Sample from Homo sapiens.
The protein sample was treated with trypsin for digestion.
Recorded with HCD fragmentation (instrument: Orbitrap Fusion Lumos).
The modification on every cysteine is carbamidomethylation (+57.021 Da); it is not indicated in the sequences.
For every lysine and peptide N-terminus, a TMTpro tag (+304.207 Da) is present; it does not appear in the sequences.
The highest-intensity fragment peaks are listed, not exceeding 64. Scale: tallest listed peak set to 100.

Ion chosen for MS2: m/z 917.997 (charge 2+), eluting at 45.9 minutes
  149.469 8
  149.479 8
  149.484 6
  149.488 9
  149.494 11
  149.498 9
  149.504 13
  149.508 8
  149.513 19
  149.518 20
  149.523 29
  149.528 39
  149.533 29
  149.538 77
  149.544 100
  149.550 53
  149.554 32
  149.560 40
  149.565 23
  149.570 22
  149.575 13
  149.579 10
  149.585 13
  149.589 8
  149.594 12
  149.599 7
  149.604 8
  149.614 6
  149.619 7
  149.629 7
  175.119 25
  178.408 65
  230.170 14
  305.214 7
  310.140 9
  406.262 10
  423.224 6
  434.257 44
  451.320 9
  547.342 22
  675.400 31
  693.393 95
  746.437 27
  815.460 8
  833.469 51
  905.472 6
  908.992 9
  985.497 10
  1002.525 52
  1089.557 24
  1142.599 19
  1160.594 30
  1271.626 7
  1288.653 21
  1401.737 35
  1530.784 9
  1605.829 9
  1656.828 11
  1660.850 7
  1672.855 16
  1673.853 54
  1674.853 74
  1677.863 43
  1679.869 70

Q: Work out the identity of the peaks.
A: 175.119 -> y1, 305.214 -> tag ion, 310.140 -> int PPD, 406.262 -> a1, 423.224 -> int PPDL, 434.257 -> b1, 547.342 -> b2, 675.400 -> b3, 693.393 -> y5, 746.437 -> b4, 815.460 -> b5-H2O, 833.469 -> b5, 905.472 -> y7, 908.992 -> parent-H2O²⁺, 985.497 -> y8-NH3, 1002.525 -> y8, 1089.557 -> y9, 1142.599 -> b8, 1160.594 -> y10, 1271.626 -> y11-NH3, 1288.653 -> y11, 1401.737 -> y12

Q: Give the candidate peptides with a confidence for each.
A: ELQASPPDLYIER
Confidence in the match: firm

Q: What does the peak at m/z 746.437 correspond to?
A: That peak, m/z 746.437, is b4: the first 4 residues (ELQA), charge 1+.

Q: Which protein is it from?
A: CDK2-associated and cullin domain-containing protein 1 (CACUL1, Q86Y37), residues 197 to 209.

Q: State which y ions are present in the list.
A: y1, y5, y7, y8, y9, y10, y11 and y12.

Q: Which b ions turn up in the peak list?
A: b1, b2, b3, b4, b5 and b8.